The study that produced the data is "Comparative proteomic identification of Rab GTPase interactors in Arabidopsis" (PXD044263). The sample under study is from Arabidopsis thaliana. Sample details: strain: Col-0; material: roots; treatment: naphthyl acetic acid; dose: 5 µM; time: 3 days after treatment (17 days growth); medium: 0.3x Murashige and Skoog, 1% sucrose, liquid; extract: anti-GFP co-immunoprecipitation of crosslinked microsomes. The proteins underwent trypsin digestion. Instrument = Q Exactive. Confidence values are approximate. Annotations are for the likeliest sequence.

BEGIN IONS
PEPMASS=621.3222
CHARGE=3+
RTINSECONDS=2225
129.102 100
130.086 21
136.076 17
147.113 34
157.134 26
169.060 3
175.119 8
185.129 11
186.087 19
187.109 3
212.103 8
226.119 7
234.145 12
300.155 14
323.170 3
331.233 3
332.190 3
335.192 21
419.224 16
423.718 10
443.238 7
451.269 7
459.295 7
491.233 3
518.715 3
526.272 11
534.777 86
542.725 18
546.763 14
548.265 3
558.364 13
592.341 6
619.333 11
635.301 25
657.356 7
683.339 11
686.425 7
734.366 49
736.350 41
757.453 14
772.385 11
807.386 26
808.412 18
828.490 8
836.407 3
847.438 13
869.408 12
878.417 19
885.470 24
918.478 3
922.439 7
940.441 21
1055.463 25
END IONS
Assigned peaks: y1-H2O 129.102; y1-NH3 130.086; y1 147.113; y3 332.190; y4 419.224; b8^2+ 443.238; y11^2+ 546.763; y5 548.265; y6 635.301; b6 657.356; y7 736.350; y8 807.386; y9 878.417; b8 885.470
Best candidate: IKEGQTIDVAATSESNAK
Reliability: firm, 99%
Other candidates: -
Mods: none | Calculated mass: 1860.9429 Da | Share of listed intensity explained: 39% | Cleavages seen: 11 of 17 | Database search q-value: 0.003 | Order not fixed by the main ion series: I1-T6, N16-A17